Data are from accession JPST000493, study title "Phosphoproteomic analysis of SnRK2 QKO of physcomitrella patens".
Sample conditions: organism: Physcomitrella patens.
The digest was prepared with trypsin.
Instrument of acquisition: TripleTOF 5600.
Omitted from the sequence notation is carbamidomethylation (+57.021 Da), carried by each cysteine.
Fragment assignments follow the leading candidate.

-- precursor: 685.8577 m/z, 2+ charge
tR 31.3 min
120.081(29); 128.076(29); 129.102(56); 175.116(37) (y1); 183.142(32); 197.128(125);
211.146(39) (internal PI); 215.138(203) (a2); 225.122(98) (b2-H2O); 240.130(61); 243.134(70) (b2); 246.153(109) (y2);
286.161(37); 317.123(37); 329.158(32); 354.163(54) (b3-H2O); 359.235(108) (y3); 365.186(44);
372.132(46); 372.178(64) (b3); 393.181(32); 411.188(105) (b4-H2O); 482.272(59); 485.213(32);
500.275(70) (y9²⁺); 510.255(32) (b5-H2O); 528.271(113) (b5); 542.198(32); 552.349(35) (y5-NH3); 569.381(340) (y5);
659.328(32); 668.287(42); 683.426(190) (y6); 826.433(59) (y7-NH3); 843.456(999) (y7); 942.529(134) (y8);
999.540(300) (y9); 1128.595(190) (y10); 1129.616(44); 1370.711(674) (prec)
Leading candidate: ELEGVCNPIIAR 99%
Mods: only the fixed ones
Elemental formula: C58H99N17O19S
Matched intensity: 83%
Precursor neutral mass: 1369.701 Da
Order taken from the database: E1-L2, P8-I9